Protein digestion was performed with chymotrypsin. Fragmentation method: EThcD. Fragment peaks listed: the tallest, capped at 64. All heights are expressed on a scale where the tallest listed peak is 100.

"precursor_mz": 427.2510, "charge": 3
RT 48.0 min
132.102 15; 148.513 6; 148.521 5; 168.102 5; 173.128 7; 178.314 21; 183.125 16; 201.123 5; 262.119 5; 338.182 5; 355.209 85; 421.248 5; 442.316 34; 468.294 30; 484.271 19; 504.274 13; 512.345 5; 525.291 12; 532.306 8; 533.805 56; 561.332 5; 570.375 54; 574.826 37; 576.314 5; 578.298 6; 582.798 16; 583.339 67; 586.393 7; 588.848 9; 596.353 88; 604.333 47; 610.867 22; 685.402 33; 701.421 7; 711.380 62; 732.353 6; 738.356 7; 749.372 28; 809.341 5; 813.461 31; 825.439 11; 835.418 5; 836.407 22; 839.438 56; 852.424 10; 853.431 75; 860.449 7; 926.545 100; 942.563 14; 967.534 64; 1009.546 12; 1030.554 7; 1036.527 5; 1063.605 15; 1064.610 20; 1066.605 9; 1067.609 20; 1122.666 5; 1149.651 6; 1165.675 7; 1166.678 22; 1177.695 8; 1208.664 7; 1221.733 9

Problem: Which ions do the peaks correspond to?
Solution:
132.102	y1
173.128	a2
201.123	b2
338.182	b3
355.209	c3
421.248	prec-18^3
442.316	z4
468.294	c4
484.271	c8^2
525.291	b9^2
532.306	z9^2
533.805	c9^2
570.375	z5
574.826	b10^2
583.339	c10^2
586.393	y5
588.848	z10^2
596.353	c5
685.402	z6
701.421	y6
711.380	c6
813.461	z7
839.438	c7
926.545	z8
942.563	y8
967.534	c8
1063.605	z9
1064.610	z9+1
1066.605	c9
1165.675	c10
1177.695	z10+1

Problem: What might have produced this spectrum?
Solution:
* SLHLQDQKVVL (prob. 99%)

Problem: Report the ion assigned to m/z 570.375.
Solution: m/z 570.375 is due to z5, that is, the last 5 residues (QKVVL), charge 1+.

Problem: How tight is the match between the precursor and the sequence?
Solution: Using the theoretical m/z of 427.2505, one obtains an error of +1.2 ppm.

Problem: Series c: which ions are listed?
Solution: c3, c4, c5, c6, c7, c8, c9 and c10.

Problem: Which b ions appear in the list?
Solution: b2, b3, b9 and b10.